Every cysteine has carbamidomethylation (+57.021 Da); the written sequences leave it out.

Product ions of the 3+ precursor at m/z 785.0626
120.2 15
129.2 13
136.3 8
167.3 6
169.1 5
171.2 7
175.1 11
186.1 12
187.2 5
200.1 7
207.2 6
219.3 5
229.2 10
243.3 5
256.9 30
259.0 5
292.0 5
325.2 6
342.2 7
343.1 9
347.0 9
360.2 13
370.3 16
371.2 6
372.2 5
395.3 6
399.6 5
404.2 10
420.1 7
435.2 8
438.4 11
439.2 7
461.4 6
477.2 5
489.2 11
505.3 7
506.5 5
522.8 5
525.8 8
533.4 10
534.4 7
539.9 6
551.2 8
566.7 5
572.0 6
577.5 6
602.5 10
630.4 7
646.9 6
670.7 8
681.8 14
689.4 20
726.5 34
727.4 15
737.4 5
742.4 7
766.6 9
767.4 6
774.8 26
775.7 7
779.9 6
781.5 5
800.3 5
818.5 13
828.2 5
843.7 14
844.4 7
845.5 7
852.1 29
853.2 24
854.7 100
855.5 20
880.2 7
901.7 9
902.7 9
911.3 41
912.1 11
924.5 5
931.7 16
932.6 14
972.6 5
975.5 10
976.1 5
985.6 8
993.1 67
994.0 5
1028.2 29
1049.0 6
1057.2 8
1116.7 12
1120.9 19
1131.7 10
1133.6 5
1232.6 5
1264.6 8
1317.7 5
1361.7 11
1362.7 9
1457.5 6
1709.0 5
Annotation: 171.2 [b2] | 175.1 [y1] | 343.1 [y3-NH3] | 360.2 [y3] | 370.3 [b5] | 371.2 [b5 iso1] | 489.2 [y4] | 505.3 [a6] | 522.8 [y9++] | 533.4 [b6] | 602.5 [y5] | 681.8 [y12++] | 689.4 [y6] | 774.8 [y14++] | 818.5 [y7] | 854.7 [y15++] | 911.3 [y16++] | 931.7 [y8] | 975.5 [b10-NH3] | 1028.2 [y18++] | 1120.9 [y21++] | 1131.7 [y10] | 1232.6 [y11] | 1361.7 [y12] | 1362.7 [y12 iso1]
Leading candidate: LGAGAYICGEETSLLESLEGKR (prob. 99%)
PTMs: only the fixed ones
Molecular formula: C100H165N27O36S
Calculated mass: 2352.1631 Da
Order not fixed by the main ion series: A3-G4, G9-E10, G20-K21

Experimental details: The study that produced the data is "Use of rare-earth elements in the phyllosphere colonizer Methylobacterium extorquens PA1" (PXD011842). Organism of origin: Methylorubrum extorquens PA1. Sample conditions: strain: PA1; material: bacterial cells. Digested with trypsin. Data were collected with HCD fragmentation on Orbitrap Fusion. The fragment scans are low resolution (about ±0.5 m/z).